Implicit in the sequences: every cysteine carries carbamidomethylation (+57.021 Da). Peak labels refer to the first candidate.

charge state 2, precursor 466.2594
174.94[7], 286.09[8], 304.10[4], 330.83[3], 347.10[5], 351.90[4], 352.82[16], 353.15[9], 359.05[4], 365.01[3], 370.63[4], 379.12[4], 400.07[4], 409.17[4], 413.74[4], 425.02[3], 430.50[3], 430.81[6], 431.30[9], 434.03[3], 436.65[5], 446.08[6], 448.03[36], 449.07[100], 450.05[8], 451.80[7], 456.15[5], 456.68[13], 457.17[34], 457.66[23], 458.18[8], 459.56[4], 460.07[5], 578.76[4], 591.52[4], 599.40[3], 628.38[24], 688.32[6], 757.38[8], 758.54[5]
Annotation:
347.10 → y3
628.38 → y6
757.38 → y7
379.12 → y7^2
174.94 → b2
304.10 → b3
286.09 → b3-H2O
457.17 → p-H2O^2
758.54 → y7+i
Best candidate: SSEPAIVTK
Certainty: very strong
Close rivals: n/a
Monoisotopic mass: 930.5022 Da
Cleavages seen: 3 of 8
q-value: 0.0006
Measured neutral mass: 930.504 Da
Order taken from the database: P4-I6, V7-K9

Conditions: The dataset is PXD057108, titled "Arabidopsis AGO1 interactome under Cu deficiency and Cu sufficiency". The analysed material came from Arabidopsis thaliana. The study searches for proteins interacting with ARGONAUTE 1 (AGO1) in Arabidopsis seedlings grown under copper deficiency or copper sufficiency. Twin-Strep-tagged AGO1 complexes from independent transgenic lines were affinity purified and identified by tandem MS, with a TST-GFP line as a control for nonspecific binding. Sample conditions: strain: Col-0; material: seedlings; time: 12 days growth; extract: Strep-Tactin affinity purification of TST-AGO1 complexes. Digestion of the proteins employed trypsin. Instrument used: Orbitrap Fusion. Fragmentation used: CID. Fragment m/z values are accurate only to about 0.5.